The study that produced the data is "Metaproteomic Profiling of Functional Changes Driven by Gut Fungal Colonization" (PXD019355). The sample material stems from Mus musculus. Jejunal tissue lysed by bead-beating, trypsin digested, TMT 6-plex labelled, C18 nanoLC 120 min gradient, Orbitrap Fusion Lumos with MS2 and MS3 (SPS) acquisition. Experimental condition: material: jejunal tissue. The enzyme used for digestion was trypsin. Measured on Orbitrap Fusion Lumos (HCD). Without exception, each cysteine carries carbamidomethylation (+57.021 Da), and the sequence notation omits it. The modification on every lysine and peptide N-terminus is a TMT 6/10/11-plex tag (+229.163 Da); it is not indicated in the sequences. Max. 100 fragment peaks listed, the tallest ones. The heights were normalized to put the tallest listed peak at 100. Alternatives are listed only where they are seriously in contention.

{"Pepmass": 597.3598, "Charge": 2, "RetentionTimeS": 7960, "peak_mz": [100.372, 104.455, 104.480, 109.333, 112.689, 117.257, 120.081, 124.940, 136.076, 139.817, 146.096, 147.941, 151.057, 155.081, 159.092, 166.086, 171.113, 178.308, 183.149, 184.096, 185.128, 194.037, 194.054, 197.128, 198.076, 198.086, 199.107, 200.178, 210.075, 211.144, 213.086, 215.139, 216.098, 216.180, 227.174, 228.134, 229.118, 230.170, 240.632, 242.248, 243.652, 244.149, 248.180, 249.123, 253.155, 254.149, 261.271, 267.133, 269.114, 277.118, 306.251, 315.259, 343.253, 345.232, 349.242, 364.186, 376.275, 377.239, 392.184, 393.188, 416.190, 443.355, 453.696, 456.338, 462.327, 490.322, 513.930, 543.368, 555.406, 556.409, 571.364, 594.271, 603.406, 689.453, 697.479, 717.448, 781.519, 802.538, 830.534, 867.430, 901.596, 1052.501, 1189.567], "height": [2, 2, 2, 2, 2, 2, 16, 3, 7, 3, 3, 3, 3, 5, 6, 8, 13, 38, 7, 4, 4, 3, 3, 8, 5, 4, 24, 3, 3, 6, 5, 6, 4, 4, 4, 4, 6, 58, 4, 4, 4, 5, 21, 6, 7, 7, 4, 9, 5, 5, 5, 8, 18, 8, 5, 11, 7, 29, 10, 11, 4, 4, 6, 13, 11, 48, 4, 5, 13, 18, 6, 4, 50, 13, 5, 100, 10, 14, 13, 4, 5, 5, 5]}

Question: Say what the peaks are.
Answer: 166.086 [y1]; 267.133 [y2]; 364.186 [y3]; 377.239 [b1]; 490.322 [b2]; 603.406 [b3]; 717.448 [b4]; 830.534 [b5]; 249.123 [y2-H2O]; 349.242 [a1]; 462.327 [a2]; 689.453 [a4]; 802.538 [a5]; 120.081 [imm F]; 230.170 [cleaved tag]

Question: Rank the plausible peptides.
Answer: FILNLPTF - confident

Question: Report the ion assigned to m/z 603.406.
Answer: Identity of m/z 603.406: b3 - the first 3 residues (FIL), charge 1+.

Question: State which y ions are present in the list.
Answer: y1, y2 and y3.